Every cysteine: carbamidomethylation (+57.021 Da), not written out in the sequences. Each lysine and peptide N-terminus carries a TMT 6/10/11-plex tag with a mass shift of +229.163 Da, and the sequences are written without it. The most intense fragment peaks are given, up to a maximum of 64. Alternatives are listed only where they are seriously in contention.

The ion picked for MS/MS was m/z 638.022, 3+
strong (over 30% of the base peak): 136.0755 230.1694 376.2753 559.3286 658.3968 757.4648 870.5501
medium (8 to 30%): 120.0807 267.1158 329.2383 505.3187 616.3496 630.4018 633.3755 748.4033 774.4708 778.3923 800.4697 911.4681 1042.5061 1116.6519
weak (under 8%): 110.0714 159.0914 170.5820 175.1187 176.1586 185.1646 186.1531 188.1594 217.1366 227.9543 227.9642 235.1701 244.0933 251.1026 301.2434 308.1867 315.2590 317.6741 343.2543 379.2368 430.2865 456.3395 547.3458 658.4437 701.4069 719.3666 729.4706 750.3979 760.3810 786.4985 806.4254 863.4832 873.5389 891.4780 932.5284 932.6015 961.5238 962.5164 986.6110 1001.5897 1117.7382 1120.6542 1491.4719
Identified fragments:
376.28: y1+ +K
505.32: y2+ +E
633.38: y3+ +Q
748.40: y4+ +D
911.47: y5+ +Y
1042.51: y6+ +M
329.24: b1+ +V
430.29: b2+ +T
559.33: b3+ +E
658.40: b4+ +V
757.46: b5+ +V
870.55: b6+ +I
1001.59: b7+ +M
616.35: y3-NH3+
308.19: y3-H2O++
301.24: a1+
630.40: a4+
729.47: a5+
244.09: internal DQ
136.08: immonium Y
230.17: whole tag
Top hit: VTEVVIMYDQEK
Certainty: secure
Other candidates: none found
Mods: only the fixed ones
Monoisotopic mass: 1911.0429 Da
Matched intensity: 72%
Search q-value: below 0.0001
Precursor neutral mass: 1911.044 Da
Stretches of unproven order: none

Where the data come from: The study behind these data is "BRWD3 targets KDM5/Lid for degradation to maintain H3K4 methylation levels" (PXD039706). The sample analysed here came from Drosophila melanogaster. The study asks how the Cul4-DDB1 substrate receptor BRWD3 controls H3K4 methylation in Drosophila. Anti-HA immunoprecipitates from embryos expressing BRWD3-HA and from Oregon-R control embryos (three biological replicates each) were TMT-labelled, pooled and analysed together to find BRWD3 interactors. The sample: material: embryos; time: 18-24 h after egg laying; extract: anti-HA immunoprecipitation; mixed conditions: BRWD3-HA IP and Oregon-R control IP, 3 replicates each. Enzyme: trypsin. Fragmentation by HCD; spectra measured on Orbitrap Fusion.